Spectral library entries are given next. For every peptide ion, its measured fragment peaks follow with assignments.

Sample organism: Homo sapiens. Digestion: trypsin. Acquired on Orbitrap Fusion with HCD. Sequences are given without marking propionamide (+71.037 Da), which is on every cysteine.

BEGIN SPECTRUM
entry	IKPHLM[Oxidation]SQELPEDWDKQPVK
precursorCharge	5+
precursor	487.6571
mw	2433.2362
169.134, int 21;
173.129, int 21;
175.120, int 20;
183.113, int 11;
197.129, int 21;
199.109, int 58;
199.181, int 16;
216.098, int 16;
225.161, int 12 <b2-NH3>;
227.103, int 37;
227.178, int 11;
235.121, int 37;
241.082, int 16;
242.187, int 33 <b2>;
244.129, int 15;
246.182, int 13 <y2>;
258.110, int 17;
341.190, int 13;
342.131, int 63 <PED internal>;
343.235, int 72 <y3>;
359.205, int 11;
380.228, int 11;
414.545, int 20 <y10³⁺>;
420.744, int 20;
447.714, int 14;
454.272, int 22 <y4-NH3>;
476.258, int 32 <b8²⁺>;
495.241, int 11 <PHLM[Oxidation] internal>;
518.271, int 13;
528.214, int 12 <PEDW internal>;
540.781, int 55 <b9²⁺>;
558.265, int 13 <WDKQ internal>;
573.285, int 13;
582.276, int 12 <PHLM[Oxidation]S internal>;
599.294, int 27;
599.393, int 30 <y5>;
607.799, int 12;
608.296, int 23;
621.314, int 100 <y10²⁺>;
630.284, int 11;
643.237, int 25 <PEDWD internal>;
644.252, int 13;
644.376, int 14;
653.334, int 12;
682.340, int 11;
699.344, int 23 <y17³⁺>;
710.331, int 38 <PHLM[Oxidation]SQ internal>;
714.418, int 23 <y6>;
771.336, int 13 <PEDWDK internal>;
773.417, int 12;
775.376, int 12;
777.366, int 16;
784.329, int 11;
812.413, int 20;
839.374, int 48;
860.457, int 26;
881.389, int 12;
899.396, int 14;
901.495, int 14;
975.493, int 17;
995.472, int 11;
1015.524, int 18 <y8>;
1144.571, int 15 <y9>;
2057.268, int 12
END SPECTRUM
Confidence: very strong